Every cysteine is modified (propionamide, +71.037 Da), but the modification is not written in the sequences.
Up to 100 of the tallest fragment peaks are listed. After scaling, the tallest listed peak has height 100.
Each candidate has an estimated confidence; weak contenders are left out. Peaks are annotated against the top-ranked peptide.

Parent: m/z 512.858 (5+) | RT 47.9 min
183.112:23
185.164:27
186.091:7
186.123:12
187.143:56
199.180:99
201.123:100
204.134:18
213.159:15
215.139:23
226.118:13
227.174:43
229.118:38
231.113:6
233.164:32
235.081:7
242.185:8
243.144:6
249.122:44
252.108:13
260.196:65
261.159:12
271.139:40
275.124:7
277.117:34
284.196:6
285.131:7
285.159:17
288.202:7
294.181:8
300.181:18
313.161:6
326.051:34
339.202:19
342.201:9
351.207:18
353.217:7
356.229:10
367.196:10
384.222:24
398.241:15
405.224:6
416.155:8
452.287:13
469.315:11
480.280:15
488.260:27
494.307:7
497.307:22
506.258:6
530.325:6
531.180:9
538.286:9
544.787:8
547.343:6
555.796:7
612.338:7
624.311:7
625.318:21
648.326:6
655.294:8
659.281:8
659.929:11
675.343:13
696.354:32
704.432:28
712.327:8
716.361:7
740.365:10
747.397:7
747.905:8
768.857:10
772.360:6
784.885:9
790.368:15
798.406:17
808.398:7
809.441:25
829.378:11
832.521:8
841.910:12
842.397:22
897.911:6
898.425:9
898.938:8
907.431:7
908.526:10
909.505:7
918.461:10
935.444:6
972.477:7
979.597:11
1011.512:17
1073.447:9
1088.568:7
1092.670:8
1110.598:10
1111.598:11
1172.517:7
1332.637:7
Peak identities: 201.123 -> a2; 229.118 -> b2; 242.185 -> y2-H2O; 260.196 -> y2; 342.201 -> b3; 416.155 -> internal DHY; 531.180 -> internal DHYD; 538.286 -> y4; 544.787 -> y9^2+; 648.326 -> y16^3+; 675.343 -> y5; 716.361 -> y12^2+; 740.365 -> y18^3+; 772.360 -> y6-H2O; 784.885 -> y13^2+; 790.368 -> y6; 841.910 -> y14^2+; 918.461 -> y7; 1088.568 -> y9; 1332.637 -> y11
Potential peptides:
  LDIFEFLNHVEDGLKDHYDIK (0.99)
Modified residues: none | Theoretical neutral mass: 2559.2646 Da | Explained intensity: 22% | Cleavages seen: 13 of 20 | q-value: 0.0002 | Protein's organism: Homo sapiens | Measured neutral mass: 2559.254 Da | Order not shown by the fragments: L1-D2, F4-E5, F6-L7, E11-D12, G13-L14, Y18-D19, I20-K21

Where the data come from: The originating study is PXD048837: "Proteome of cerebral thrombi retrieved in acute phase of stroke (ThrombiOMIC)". Species of origin: Homo sapiens. The sample: material: cerebral thrombus; clinical group: acute ischemic stroke with large vessel occlusion; treatment: mechanical thrombectomy; extract: gel portion 130-40 kDa, in-gel tryptic digest. Digestion enzyme: trypsin. Measured on Q Exactive (HCD).